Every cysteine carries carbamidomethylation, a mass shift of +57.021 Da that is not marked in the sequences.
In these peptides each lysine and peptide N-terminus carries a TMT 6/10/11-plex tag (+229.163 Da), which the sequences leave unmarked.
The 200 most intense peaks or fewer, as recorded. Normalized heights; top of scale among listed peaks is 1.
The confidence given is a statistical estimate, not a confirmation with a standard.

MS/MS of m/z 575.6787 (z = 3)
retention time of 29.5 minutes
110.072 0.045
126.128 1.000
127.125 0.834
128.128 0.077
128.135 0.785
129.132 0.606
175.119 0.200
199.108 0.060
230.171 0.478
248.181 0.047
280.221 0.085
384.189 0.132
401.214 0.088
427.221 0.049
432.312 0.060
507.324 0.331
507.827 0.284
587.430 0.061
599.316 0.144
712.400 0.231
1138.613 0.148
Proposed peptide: KPTLDIPTPER - high
Modified residues: only the fixed ones; Chemical formula: C72[13C]8H135N17[15N]2O22; Error: -5.5 ppm; Cleavages seen: 5 of 10; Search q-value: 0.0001; Protein: Very-long-chain 3-oxoacyl-CoA reductase-B (hsd17b12b, Q6QA33); Residues: 242-252
Ions assigned: reporter (126.13), reporter (127.13), reporter (128.14), reporter (129.13), intact tag (230.17), b5^2+ (507.32), b5^2+ isotope (507.83), y6 (712.40), y1 (175.12), y10 (1138.61), y5 (599.32), y3-NH3 (384.19), y3 (401.21), reporter (128.13), b1 (587.43), int(PT) (199.11), int(PTLD) (427.22)

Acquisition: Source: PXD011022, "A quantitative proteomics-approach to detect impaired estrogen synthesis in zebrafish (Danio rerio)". The biological source of the sample is Danio rerio. Sample details: material: liver; time: 21 days exposure. Proteolysis was carried out with trypsin. Acquisition instrument: Q Exactive.